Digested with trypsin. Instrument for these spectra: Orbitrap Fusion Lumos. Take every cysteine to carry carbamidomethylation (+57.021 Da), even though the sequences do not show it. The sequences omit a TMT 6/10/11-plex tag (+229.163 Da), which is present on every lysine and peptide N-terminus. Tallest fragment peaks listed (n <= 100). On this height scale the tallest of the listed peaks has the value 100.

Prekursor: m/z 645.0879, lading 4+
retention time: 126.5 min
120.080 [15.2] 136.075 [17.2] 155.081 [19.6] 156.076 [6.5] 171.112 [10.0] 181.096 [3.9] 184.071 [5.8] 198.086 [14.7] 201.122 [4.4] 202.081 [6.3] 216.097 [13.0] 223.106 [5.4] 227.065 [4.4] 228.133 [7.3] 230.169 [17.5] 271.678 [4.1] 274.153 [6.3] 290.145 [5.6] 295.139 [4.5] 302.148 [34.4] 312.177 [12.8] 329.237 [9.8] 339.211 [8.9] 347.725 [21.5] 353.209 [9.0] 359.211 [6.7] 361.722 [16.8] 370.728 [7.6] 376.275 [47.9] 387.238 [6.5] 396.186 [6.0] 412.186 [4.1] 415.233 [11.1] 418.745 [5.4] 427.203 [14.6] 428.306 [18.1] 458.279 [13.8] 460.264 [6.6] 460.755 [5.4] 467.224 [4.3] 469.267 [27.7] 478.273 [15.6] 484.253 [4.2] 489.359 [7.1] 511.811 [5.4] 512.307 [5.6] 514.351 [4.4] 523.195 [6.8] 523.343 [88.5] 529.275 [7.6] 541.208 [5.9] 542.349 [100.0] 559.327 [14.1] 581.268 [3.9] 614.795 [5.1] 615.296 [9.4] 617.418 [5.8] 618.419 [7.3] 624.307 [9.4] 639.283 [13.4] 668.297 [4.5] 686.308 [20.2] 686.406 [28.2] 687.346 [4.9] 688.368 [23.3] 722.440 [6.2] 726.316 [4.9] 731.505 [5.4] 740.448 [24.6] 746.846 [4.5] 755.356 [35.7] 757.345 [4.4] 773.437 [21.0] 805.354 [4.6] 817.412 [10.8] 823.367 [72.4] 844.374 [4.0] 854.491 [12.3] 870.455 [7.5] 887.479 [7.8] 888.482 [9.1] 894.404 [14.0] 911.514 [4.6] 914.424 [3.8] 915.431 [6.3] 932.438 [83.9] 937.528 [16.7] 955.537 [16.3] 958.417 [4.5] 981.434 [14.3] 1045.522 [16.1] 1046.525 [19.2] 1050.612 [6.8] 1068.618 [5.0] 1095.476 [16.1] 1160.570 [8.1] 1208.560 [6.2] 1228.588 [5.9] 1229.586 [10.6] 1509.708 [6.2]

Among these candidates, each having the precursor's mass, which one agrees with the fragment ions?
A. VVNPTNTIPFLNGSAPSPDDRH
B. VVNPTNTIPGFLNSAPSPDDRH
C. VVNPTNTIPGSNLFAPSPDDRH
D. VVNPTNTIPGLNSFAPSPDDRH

The answer is B.

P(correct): 0.99
Peak labels: y1 (156.076), y2 (312.177), y3 (427.203), y5 (639.283), y6 (726.316), y7 (823.367), y7^2 (412.186), y8 (894.404), y9 (981.434), y10 (1095.476), y11 (1208.560), y14 (1509.708), y14^2 (755.356), b1 (329.237), b2 (428.306), b3 (542.349), b5 (740.448), b6 (854.491), b7 (955.537), b8 (1068.618), y7-18 (805.354), y14-17^2 (746.846), b5-18 (722.440), b7-18 (937.528), b8-18 (1050.612), a3 (514.351), int. PGF (302.148), int. IPGF (415.233), int. PGFLN (529.275), int. PSPDDR (668.297), Imm-F (120.080), intact tag (230.169)